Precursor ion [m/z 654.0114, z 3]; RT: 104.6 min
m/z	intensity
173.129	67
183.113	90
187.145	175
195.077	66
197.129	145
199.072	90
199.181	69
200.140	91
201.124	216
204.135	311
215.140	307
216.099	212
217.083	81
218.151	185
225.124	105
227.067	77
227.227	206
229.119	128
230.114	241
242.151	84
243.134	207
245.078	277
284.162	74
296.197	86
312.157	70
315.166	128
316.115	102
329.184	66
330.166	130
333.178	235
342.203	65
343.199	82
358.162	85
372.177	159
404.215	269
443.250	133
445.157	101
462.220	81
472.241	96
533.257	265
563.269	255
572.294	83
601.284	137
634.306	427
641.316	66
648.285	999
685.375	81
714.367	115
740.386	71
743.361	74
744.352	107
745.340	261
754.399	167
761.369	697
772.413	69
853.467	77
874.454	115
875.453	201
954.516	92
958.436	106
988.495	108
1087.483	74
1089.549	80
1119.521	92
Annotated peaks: 204.135: y2 +GK | 333.178: y3 +E | 404.215: y4 +A | 533.257: y5 +E | 648.285: y6 +N(deam) | 761.369: y7 +L | 874.454: y8 +L | 988.495: y9 +N | 1089.549: y10 +T | 215.140: b2 +IT | 443.250: b4 +VE | 685.375: b6 +LE | 772.413: b7 +S | 315.166: y3-H2O | 743.361: y7-H2O | 197.129: b2-H2O | 296.197: b3-H2O | 754.399: b7-H2O | 853.467: b8-H2O | 954.516: b9-H2O | 187.145: a2 | 173.129: internal TV-CO | 183.113: internal TV-H2O | 199.072: internal ES-H2O | 201.124: internal TV | 216.099: internal TN | 217.083: internal ES | 225.124: internal EL-H2O | 227.067: internal N(deam)E-H2O | 229.119: internal VE | 243.134: internal EL | 245.078: internal N(deam)E | 312.157: internal TVE-H2O | 316.115: internal N(deam)EA | 329.184: internal TNL | 330.166: internal TVE | 342.203: internal VEL | 358.162: internal LN(deam)E | 372.177: internal ELE | 445.157: internal N(deam)EAE
Call: ITVELESVTNLLN(deam)EAEGK
ID confidence: near certain
Mods: deamidation on N13
Formula: C84H142N20O33
Mass error: +3.8 ppm
Bonds covered: 13 of 17
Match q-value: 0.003
Precursor neutral mass: 1959.012 Da
Order taken from the database: I1-T2, V3-E4, L5-E6, G17-K18

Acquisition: Sample species: Danio rerio. Proteolysis: trypsin. Fragment ions were generated by HCD.